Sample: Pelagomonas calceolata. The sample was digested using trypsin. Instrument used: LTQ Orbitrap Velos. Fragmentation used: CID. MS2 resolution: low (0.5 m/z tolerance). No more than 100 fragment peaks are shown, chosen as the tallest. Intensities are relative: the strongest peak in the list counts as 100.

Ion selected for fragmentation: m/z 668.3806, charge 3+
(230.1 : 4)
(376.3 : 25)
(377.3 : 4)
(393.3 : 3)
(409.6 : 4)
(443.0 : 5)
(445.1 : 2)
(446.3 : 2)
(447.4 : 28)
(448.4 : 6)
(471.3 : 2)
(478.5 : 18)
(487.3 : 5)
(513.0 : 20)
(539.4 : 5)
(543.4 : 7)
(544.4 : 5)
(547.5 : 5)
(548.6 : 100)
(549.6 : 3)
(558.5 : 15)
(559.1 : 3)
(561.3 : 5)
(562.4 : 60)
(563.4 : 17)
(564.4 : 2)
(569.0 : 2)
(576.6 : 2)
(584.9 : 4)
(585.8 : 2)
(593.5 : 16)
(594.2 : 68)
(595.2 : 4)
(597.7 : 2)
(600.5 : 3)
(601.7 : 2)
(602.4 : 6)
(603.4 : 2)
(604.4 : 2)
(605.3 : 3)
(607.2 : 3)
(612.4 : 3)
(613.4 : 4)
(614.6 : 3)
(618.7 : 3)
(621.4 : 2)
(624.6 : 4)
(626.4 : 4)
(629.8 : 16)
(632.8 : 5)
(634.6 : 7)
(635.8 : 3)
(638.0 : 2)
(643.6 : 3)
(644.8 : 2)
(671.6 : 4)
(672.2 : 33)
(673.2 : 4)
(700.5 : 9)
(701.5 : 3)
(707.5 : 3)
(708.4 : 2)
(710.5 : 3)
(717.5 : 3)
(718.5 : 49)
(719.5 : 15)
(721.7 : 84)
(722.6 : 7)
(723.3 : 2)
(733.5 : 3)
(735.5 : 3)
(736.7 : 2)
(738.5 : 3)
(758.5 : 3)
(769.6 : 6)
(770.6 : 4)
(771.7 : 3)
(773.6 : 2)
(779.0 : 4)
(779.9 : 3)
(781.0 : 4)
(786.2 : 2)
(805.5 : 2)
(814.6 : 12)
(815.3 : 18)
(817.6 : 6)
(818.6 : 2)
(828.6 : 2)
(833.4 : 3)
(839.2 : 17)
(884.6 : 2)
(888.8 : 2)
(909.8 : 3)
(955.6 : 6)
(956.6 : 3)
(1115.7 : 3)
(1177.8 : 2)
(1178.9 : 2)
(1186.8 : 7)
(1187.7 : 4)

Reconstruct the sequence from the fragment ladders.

The neutral mass calculated from the precursor m/z 668.3806 and charge 3+ is 2002.120 Da.

y series, reading in from the C-terminus, initial value water plus a proton (19.018):
y1 376.3: +357.3 = K(+229.16)
y2 447.4: +71.1 = A
y3 562.4: +115.0 = D
y? 718.5: +156.1 = perhaps R, or G + V (order unknown)
y? 817.6: +99.1 = V
Intact peptide (MH+) less the final y ion: 1185.5 = an open gap

b series from the N-terminal end, starting value H+ (1.007):
b? 543.4: +542.4 = an open gap
b? 769.6: +226.2 = perhaps E + P, or L/I + L/I (order unknown)
b? 884.6: +115.0 = D
b? 955.6: +71.0 = A
b? 1115.7: +160.1 = C(+57.02)

From b 1115.7, y 817.6 and the neutral mass: 70.8 = A

What the steps support is [gap 542.4][gap 226.2]DAC(cam)AV[gap 156.1]DAK(tmt); they leave the rest open.

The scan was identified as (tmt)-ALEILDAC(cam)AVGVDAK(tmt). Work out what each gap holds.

Gap 542.4 -> (tmt)-ALE (542.327)
Gap 226.2 -> IL (226.168)
Gap 156.1 -> GV (156.090)
Total: 2002.117 Da calculated, 2002.120 Da from the precursor.

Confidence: secure, 99%
Interpreted peaks: 376.3 y1, 377.3 y1 13C, 447.4 y2, 448.4 y2 13C, 478.5 b7(2+), 543.4 b3, 558.5 b8(2+), 562.4 y3, 563.4 y3 13C, 594.2 b9(2+), 672.2 b11(2+), 700.5 y5-H2O, 718.5 y5, 719.5 y5 13C, 721.7 b12(2+), 769.6 b5, 814.6 b14(2+), 817.6 y6, 818.6 y6 13C, 884.6 b6, 955.6 b7, 956.6 b7 13C, 1115.7 b8